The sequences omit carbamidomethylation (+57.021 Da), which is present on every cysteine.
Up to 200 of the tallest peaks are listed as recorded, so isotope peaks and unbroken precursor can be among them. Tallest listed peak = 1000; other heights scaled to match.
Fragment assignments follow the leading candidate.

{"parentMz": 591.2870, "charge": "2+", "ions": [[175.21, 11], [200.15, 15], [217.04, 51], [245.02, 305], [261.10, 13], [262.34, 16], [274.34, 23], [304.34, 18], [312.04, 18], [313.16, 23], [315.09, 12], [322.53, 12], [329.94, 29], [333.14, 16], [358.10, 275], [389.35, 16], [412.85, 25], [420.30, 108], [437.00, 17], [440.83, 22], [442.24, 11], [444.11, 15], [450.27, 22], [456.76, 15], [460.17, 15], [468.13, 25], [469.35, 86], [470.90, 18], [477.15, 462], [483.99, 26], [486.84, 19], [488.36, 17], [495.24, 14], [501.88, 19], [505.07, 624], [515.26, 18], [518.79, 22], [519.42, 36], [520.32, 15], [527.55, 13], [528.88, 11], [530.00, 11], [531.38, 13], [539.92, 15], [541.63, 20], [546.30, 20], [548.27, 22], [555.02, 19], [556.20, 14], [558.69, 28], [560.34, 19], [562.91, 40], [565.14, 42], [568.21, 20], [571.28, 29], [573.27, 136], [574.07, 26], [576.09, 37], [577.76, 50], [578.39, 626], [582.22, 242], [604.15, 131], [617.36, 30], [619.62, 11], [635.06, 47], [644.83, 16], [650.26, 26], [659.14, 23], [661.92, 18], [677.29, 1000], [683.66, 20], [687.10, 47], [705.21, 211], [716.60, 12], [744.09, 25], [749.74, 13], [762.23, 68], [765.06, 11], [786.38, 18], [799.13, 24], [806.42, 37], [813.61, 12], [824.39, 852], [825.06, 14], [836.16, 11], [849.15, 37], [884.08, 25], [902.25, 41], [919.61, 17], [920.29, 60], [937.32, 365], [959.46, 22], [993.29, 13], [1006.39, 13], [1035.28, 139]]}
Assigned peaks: 677.29 y7+ | 824.39 y8+ | 578.39 y6+ | 505.07 b4+ | 477.15 y5+ | 937.32 y9+ | 245.02 b2+ | 358.10 b3+ | 582.22 prec-H2O++ | 705.21 b6+ | 1035.28 b10+ | 604.15 b5+ | 420.30 y4+ | 469.35 y9++ | 762.23 b7+ | 920.29 b9+ | 217.04 a2+ | 902.25 b9-H2O+ | 849.15 b8+ | 659.14 y7-H2O+
Best match: DELFVTGSADK (99%)
PTMs: none
Formula: C51H80N12O20
Error: -1.5 ppm
Matched intensity: 77%
Bond coverage: 9 of 10
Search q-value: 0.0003
Protein: Pre-mRNA-processing factor 19 (PRP19, Q9AV81)
Neutral mass: 1180.559 Da
Order not shown by the fragments: D1-E2

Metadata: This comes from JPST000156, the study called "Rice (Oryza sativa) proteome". Derived from Oryza sativa. Sample details: material: undifferentiated cultured cells; extract: tryptic digest; fraction: IEF fraction 1. Digest: trypsin. Run on LTQ Orbitrap. The fragment scans are low resolution (about ±0.5 m/z).